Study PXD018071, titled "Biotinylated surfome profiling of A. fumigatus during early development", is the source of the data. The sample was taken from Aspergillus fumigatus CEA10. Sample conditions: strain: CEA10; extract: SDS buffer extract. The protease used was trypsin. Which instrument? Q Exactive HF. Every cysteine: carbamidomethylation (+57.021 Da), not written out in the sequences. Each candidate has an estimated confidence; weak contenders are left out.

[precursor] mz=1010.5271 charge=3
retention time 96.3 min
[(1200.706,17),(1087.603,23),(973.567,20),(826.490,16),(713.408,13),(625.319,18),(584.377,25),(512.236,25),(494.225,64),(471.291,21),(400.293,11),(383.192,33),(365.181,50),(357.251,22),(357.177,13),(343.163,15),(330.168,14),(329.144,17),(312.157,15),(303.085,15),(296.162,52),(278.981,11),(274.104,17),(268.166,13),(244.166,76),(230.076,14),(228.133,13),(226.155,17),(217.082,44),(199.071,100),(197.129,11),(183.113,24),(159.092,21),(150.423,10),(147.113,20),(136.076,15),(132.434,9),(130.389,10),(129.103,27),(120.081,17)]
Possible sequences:
1. QALSEINDVSEGVASDTLINFLELNLPK, probability 90%
Mods: none
Formula: C133H217N33O47
Mass error: -0.3 ppm
Bond coverage: 10 of 27
Protein match: Nucleolar protein 56 (NOP56, A0A229XR94)
Location: 59-86
Protein's organism: Aspergillus fumigatus
Measured neutral mass: 3028.559 Da
Interpreted peaks:
147.113,y(1)
244.166,y(2)
357.251,y(3)
471.291,y(4)
584.377,y(5)
713.408,y(6)
826.490,y(7)
973.567,y(8)
1087.603,y(9)
1200.706,y(10)
129.103,y(1)-H2O
226.155,y(2)-H2O
296.162,b(3)-NH3
383.192,b(4)-NH3
512.236,b(5)-NH3
625.319,b(6)-NH3
199.071,SE-H2O internal
217.082,SE internal
228.133,IN internal
230.076,ND internal
274.104,SEG internal
312.157,LSE-H2O internal
329.144,NDV internal
330.168,LSE internal
343.163,IND internal
357.177,EIN internal
120.081,imm. F